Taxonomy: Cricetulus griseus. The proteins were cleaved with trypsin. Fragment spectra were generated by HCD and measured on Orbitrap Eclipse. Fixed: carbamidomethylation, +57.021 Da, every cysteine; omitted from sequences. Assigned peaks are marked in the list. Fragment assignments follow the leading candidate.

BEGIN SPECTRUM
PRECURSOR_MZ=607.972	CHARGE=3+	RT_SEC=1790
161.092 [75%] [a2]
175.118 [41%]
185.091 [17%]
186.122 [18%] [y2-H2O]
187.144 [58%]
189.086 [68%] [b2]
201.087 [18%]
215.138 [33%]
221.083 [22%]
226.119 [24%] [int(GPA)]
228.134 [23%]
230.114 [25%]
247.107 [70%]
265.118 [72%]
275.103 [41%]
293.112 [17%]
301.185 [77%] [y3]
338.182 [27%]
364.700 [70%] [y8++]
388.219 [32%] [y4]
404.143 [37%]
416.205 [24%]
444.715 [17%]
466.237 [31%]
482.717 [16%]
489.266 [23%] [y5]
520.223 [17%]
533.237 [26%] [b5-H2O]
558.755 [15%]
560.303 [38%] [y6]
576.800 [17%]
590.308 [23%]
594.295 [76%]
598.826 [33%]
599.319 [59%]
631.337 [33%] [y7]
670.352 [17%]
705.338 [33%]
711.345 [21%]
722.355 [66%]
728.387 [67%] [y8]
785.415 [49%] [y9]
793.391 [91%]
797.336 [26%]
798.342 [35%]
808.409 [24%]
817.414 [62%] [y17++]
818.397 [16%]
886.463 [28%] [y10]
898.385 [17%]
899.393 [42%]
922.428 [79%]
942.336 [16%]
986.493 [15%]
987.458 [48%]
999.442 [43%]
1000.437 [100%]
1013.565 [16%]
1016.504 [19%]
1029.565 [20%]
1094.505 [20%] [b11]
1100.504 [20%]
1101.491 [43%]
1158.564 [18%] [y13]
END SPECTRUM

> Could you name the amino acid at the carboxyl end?
That is lysine (K).

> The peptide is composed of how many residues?
A total of 19 residues.

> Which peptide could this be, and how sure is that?
1. TSPQHLGSQTGPAATSPGK | firm, 99%

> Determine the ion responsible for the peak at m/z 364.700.
m/z 364.700 corresponds to y8++, i.e. the last 8 residues (PAATSPGK), charge 2+.

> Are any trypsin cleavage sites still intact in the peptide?
Zero.

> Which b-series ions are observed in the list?
b2 and b11.

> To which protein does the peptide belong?
Rho GTPase-activating protein 22 isoform X1 (Arhgap22, A0A9J7F2J7), residues 449 to 467 (other genes whose proteins hold it: 3).